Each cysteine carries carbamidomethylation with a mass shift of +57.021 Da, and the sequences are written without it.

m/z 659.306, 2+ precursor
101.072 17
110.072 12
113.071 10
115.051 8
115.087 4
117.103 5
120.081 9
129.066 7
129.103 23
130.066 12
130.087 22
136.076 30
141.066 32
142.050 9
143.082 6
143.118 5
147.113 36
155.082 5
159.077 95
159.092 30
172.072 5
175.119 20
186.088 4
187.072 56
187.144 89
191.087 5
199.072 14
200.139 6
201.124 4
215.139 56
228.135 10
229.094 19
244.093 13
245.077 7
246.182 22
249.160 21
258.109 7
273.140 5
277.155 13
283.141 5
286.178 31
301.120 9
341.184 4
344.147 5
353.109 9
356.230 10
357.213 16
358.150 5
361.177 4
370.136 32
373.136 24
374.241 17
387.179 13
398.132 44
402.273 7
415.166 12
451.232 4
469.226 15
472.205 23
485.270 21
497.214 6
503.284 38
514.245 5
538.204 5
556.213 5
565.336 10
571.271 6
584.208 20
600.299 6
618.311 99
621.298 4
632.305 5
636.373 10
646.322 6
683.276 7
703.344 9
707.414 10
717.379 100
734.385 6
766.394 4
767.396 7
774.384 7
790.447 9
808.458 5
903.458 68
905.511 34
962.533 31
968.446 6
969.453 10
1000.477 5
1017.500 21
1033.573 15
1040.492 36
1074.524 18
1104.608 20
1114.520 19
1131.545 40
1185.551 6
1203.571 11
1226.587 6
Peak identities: 101.072 Q immonium, 115.051 internal GG, 129.066 internal AG, 129.103 y1-H2O, 130.087 y1-NH3, 147.113 y1, 159.077 a2, 159.092 W immonium, 172.072 internal GN, 186.088 internal AGG, 187.072 b2, 200.139 internal QV-CO, 228.135 internal QV, 229.094 internal GGN, 244.093 b3, 245.077 internal DE, 246.182 y2, 258.109 internal EQ, 344.147 internal VDE, 356.230 y3-H2O, 357.213 y3-NH3, 358.150 internal GNW, 373.136 internal DEQ, 374.241 y3, 398.132 b5-NH3, 472.205 internal VDEQ, 485.270 y4-H2O, 503.284 y4, 584.208 b6-NH3, 600.299 y5-H2O, 618.311 y5, 683.276 b7-NH3, 717.379 y6, 903.458 y7, 1000.477 y8-NH3, 1017.500 y8, 1074.524 y9, 1114.520 y10-NH3, 1131.545 y10, 1185.551 y11-NH3
Peptide call: N[Deamidated]AGGNWVDEQVK 80% or something else 20%
Neutral mass: 1316.597 Da

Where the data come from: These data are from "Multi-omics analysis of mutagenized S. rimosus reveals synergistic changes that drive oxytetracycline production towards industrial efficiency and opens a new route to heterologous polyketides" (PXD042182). This sample is of Streptomyces rimosus subsp. rimosus origin. The sample: material: cells. Proteins were proteolysed with trypsin. Recorded on Q Exactive HF. Fragment m/z values are singly charged equivalents where a charge could be assigned, and as recorded otherwise.